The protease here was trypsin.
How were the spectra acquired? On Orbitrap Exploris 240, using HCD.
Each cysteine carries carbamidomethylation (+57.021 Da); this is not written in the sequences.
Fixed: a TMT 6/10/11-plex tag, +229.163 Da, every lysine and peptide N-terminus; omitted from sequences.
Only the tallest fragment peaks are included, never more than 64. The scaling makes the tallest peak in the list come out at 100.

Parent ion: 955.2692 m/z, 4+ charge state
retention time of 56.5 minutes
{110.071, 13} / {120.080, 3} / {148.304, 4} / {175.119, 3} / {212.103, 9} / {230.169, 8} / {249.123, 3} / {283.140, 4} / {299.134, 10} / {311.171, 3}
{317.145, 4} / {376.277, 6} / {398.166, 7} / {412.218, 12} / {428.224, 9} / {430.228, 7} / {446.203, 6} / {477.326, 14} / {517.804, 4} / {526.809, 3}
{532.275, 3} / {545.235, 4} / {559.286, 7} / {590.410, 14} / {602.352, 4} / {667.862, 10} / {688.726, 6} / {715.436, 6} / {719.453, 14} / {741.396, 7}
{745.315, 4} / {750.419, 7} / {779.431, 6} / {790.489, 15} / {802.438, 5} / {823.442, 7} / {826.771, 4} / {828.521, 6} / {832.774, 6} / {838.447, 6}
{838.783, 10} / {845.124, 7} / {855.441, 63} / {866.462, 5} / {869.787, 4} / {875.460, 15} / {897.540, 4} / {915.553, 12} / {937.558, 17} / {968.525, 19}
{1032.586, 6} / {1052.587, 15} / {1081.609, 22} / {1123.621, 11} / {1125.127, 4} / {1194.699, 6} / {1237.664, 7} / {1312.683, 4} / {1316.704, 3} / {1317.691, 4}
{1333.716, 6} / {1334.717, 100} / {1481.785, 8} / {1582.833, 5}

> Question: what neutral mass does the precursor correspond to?
3817.048 Da, obtained as 4 × (m/z − 1.00728).

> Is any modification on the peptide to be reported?
No reportable modification.

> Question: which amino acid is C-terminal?
R, that is, arginine.

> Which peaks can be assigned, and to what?
y1 +R = 175.119, y7 = 855.441, y7^2 = 428.224, y8 +I = 968.525, y9 +I = 1081.609, y10 +I = 1194.699, b3 +VIC = 602.352, b4 +I = 715.436, b5 +L = 828.521, b6 +S = 915.553, b7^2 +H = 526.809, b14^2 = 1032.586, b14^3 = 688.726, b16^2 +AN = 1125.127, b16^3 = 750.419, b17^3 +S = 779.431, b18^3 +C = 832.774, b19^2 +Q = 1312.683, b19^3 = 875.460, b6-H2O = 897.540, b7-H2O^2 = 517.804, H immonium = 110.071, intact tag = 230.169

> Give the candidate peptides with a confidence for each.
VICILSHPIKNTNDANSCQIIIPQNQVNR
Probability: 99%

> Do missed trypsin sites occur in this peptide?
The count is 1, after K10.

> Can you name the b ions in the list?
b3, b4, b5, b6, b7, b14, b16, b17, b18 and b19.

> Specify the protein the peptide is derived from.
Rab GDP dissociation inhibitor beta (Gdi2, Q61598), residues 300 to 328.

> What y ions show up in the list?
y1, y7, y8, y9 and y10.